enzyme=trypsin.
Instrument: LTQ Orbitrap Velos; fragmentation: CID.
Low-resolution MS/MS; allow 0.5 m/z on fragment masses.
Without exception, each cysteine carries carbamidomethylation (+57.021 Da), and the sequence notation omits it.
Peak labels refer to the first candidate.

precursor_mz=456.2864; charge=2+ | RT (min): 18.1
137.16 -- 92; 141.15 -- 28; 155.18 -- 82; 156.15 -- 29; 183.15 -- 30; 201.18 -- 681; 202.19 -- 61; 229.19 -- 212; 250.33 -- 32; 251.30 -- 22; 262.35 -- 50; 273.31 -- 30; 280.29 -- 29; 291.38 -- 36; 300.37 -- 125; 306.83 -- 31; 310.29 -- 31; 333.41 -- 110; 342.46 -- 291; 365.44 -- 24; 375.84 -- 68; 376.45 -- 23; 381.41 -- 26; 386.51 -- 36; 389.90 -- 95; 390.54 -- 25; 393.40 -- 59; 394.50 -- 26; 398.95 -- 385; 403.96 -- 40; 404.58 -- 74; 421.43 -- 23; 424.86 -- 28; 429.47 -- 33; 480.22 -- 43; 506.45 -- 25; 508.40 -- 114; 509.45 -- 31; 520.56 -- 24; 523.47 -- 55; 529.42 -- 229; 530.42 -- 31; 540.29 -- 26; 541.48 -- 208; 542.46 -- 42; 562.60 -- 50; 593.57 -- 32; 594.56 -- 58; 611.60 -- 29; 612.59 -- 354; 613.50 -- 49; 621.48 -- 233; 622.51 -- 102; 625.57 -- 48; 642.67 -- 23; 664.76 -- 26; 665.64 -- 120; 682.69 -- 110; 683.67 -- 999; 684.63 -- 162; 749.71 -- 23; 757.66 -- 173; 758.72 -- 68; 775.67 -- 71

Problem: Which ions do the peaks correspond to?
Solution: y1-18 = 137.16, y1 = 155.18, a2 = 201.18, b2 = 229.19, y2 = 291.38, b3 = 300.37, y6^2 = 342.46, y3-18 = 386.51, y7^2 = 398.95, y3 = 404.58, b5 = 508.40, b5+i = 509.45, y4 = 541.48, y4+i = 542.46, y5 = 612.59, y5+i = 613.50, b6 = 621.48, b6+i = 622.51, y6 = 683.67, y6+i = 684.63, b7 = 757.66, b7+i = 758.72

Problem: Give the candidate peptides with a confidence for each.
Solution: DIAAHIK[+8.0142]K[+8.0142]
Confidence: 0.99
Also possible: none

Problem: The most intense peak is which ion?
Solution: The m/z 683.67 peak is y6, meaning the last 6 residues (AAHIKK), charge 1+.

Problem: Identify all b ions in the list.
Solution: b2, b3, b5, b6 and b7.